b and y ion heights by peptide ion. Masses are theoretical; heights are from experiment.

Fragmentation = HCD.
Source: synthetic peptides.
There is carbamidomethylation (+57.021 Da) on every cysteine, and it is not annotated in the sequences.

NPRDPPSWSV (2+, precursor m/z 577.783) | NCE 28
118.086	150	y1
205.118	849	y2
290.646	40	b5^2+
339.172	70	b6^2+
368.204	90	b3
382.688	90	b7^2+
391.198	120	y3
475.728	270	b8^2+
483.231	450	b4
519.244	190	b9^2+
520.762	30	y9^2+
575.282	60	y5
580.284	200	b5
672.335	190	y6
677.337	30	b6
764.369	889	b7
787.362	20	y7
943.463	20	y8
950.448	999	b8
1037.480	170	b9
1040.516	20	y9

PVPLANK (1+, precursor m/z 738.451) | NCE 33
147.113	40	y1
197.128	100	b2
261.156	130	y2
294.181	60	b3
332.193	180	y3
407.265	60	b4
445.277	40	y4
478.302	60	b5
542.330	999	y5
641.398	40	y6

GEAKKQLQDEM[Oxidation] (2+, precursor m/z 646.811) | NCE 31
166.053	999	y1
187.071	410	b2
295.096	260	y2
499.767	390	b9^2+
514.298	180	b5
538.181	280	y4
553.779	360	y9^2+
642.357	180	b6
755.441	360	b7
883.500	380	b8
907.419	360	y7
998.527	300	b9

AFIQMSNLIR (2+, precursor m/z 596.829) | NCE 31
175.119	230	y1
219.113	619	b2
288.203	110	y2
332.197	130	b3
401.287	70	y3
431.234	40	y7^2+
460.255	20	b4
487.776	50	y8^2+
515.330	80	y4
602.362	539	y5
733.403	999	y6
861.461	949	y7
905.455	10	b8
974.545	420	y8

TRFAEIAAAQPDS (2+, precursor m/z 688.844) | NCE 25
221.077	40	y2
318.130	999	y3
395.216	40	b7^2+
430.735	130	b8^2+
446.188	50	y4
466.253	70	b9^2+
530.283	20	b10^2+
588.262	10	y6
605.304	30	b5
659.299	10	y7
718.388	60	b6
789.425	90	b7
860.462	130	b8
931.500	140	b9
1059.558	759	b10

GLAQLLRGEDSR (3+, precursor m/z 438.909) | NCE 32
171.113	230	b2
175.119	50	y1
242.150	30	b3
262.151	999	y2
360.175	30	y6^2+
377.178	30	y3
416.717	90	y7^2+
473.259	210	y8^2+
537.289	230	y9^2+
563.242	70	y5
572.807	889	y10^2+

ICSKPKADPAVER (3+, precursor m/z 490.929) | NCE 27
175.119	101	y1
274.122	217	b2
286.164	319	y5^2+
304.162	14	y2
343.677	43	y6^2+
361.154	14	b3
393.221	29	b7^2+
403.230	58	y3
450.734	608	b8^2+
474.267	58	y4
491.769	348	y9^2+
534.779	29	b10^2+
555.817	72	y10^2+
571.320	898	y5
599.333	782	y11^2+
648.834	29	b12^2+
679.348	999	y12^2+
686.347	58	y6
714.397	14	b6
757.384	72	y7
785.434	14	b7
900.461	87	b8
982.532	130	y9

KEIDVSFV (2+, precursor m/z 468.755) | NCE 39
118.086	999	y1
243.632	10	b4^2+
258.145	230	b2
265.155	539	y2
336.682	20	b6^2+
352.187	10	y3
371.229	310	b3
486.256	470	b4
585.324	210	b5
672.356	200	b6
819.425	40	b7

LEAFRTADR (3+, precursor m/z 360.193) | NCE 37
175.119	999	y1
243.134	50	b2
290.146	50	y2
309.670	40	y5^2+
361.183	170	y3
383.204	70	y6^2+
418.722	390	y7^2+
461.239	10	b4
462.231	529	y4
483.244	220	y8^2+

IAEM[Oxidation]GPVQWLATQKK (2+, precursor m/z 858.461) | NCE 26
504.314	250	y4
575.351	500	y5
688.435	250	y6
701.879	749	y12^2+
766.401	999	y13^2+
801.919	749	y14^2+
874.515	500	y7
1002.573	250	y8
1198.694	500	y10
1255.716	500	y11

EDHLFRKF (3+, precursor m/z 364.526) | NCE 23
166.086	367	y1
245.077	13	b2
294.181	114	y2
299.179	114	y4^2+
355.721	253	y5^2+
382.136	13	b3
399.698	38	b6^2+
424.250	341	y6^2+
450.282	63	y3
463.746	999	b7^2+
481.764	303	y7^2+
597.351	63	y4
710.435	51	y5

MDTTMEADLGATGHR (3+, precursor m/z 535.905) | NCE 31
175.119	120	y1
247.075	320	b2
271.146	60	y5^2+
299.656	60	y6^2+
348.122	60	b3
356.198	50	y7^2+
369.199	130	y3
449.230	50	y9^2+
470.247	320	y4
513.752	70	y10^2+
541.284	210	y5
579.272	290	y11^2+
598.306	999	y6
629.796	200	y12^2+
680.320	190	y13^2+
709.253	50	b6
711.390	170	y7
737.833	210	y14^2+
826.417	340	y8
895.317	130	b8
897.454	380	y9
1026.496	320	y10
1157.537	60	y11